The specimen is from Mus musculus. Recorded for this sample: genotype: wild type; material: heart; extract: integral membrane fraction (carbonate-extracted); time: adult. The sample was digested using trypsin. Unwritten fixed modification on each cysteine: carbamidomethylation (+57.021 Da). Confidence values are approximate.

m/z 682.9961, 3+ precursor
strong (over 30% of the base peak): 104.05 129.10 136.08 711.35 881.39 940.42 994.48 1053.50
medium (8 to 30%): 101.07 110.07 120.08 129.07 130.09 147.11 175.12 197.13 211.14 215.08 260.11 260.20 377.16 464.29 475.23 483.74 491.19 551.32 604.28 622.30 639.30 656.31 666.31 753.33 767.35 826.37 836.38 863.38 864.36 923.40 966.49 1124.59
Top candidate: GAMIT[Formyl]HQNIINDCSGFIK
Match probability: 0.85
Alternatives: something unlisted [0.15]
Mods: formylation on T5
Theoretical neutral mass: 2045.9663 Da
Precursor error: +0.1 ppm
Backbone bonds with an ion: 13 of 17
Protein: Long-chain-fatty-acid--CoA ligase 1 (Acsl1, P41216)
Organism: Mus musculus
Residues whose order the peaks leave open: G1-A2, I4-H6, G15-F16
Annotated peaks: a2 = 101.07; immonium M = 104.05; immonium H = 110.07; immonium F = 120.08; b2 = 129.07; y1-18 = 129.10; y1-17 = 130.09; y1 = 147.11; b3 = 260.11; y2 = 260.20; y4 = 464.29; y5 = 551.32; b6 = 639.30; y6 = 711.35; b7 = 767.35; y7 = 826.37; b8-18 = 863.38; b8-17 = 864.36; b8 = 881.39; y8-17 = 923.40; y8 = 940.42; b9 = 994.48; y9 = 1053.50